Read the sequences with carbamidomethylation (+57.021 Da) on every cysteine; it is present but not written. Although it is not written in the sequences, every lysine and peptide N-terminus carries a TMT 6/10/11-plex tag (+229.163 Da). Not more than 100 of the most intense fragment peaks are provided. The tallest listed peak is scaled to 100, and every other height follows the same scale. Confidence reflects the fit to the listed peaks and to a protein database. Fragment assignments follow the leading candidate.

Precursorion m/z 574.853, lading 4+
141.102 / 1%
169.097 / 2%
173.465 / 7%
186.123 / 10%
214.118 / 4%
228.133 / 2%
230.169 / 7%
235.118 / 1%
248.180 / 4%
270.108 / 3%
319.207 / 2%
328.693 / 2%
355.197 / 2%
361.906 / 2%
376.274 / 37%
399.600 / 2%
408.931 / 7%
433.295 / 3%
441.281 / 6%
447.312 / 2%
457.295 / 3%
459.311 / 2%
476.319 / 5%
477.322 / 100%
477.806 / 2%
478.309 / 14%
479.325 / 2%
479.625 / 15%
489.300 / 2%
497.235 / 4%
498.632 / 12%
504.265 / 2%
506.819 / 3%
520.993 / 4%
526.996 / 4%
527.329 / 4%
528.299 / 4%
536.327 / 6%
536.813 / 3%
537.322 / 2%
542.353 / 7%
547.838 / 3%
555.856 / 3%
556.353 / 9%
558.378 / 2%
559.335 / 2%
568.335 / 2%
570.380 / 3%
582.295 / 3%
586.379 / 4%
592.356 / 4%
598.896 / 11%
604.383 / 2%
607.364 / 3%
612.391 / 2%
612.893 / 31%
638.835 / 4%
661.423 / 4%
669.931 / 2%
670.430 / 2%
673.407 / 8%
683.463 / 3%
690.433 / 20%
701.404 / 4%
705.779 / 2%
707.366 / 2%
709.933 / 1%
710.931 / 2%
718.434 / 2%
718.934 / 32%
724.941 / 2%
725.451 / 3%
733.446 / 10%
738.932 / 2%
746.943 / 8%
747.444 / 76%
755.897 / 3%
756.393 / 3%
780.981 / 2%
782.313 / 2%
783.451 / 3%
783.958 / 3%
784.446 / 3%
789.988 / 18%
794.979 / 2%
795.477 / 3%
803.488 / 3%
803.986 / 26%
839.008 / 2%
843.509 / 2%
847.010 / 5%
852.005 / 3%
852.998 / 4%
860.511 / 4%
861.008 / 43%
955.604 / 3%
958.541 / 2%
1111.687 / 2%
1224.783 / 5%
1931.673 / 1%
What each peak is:
| m/z | ion |
|---|---|
| 376.274 | y1 |
| 477.322 | y2 |
| 690.433 | y4 |
| 536.813 | y8++ |
| 955.604 | b4 |
| 478.309 | b4++ |
| 319.207 | b4+++ |
| 506.819 | b5++ |
| 1111.687 | b6 |
| 556.353 | b6++ |
| 1224.783 | b7 |
| 612.893 | b7++ |
| 408.931 | b7+++ |
| 661.423 | b8++ |
| 441.281 | b8+++ |
| 718.934 | b9++ |
| 479.625 | b9+++ |
| 747.444 | b10++ |
| 498.632 | b10+++ |
| 803.986 | b11++ |
| 536.327 | b11+++ |
| 861.008 | b12++ |
| 607.364 | b13+++ |
| 459.311 | y2-H2O |
| 558.378 | y3-H2O |
| 673.407 | y4-NH3 |
| 843.509 | y6-NH3 |
| 958.541 | y7-NH3 |
| 528.299 | y8-NH3++ |
| 547.838 | b6-NH3++ |
| 604.383 | b7-NH3++ |
| 709.933 | b9-H2O++ |
| 738.932 | b10-NH3++ |
| 794.979 | b11-H2O++ |
| 795.477 | b11-NH3++ |
| 852.005 | b12-H2O++ |
| 186.123 | int. NV-CO |
| 214.118 | int. NV |
| 228.133 | int. LN |
| 270.108 | int. PDG |
| 497.235 | int. PN(deam)GLN |
| 230.169 | intact tag |
ID: RKPDGVLPN(deam)GLNVTK (prob. 0.98)
Modified residues: deamidation on N9 | Explained intensity: 72% | Source protein: Glycogen [starch] synthase (CTHT_0028430, G0S7Q3) | Protein positions: 262-276 | Taxon: Chaetomium thermophilum | Measured neutral mass: 2295.383 Da | Residues the ladder does not order: R1-D4

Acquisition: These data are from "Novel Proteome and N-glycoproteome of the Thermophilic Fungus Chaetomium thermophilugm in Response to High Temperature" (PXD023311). Derived from Thermochaetoides thermophila. Conditions of this sample: strain: CGMCC 3.17990; material: mycelium; medium: CCM medium; time: 3 days growth; temperature: 30, 50 and 55 °C mixed in one TMT set; fraction: 16. Cleavage enzyme: trypsin. Instrument: Q Exactive Plus, HCD.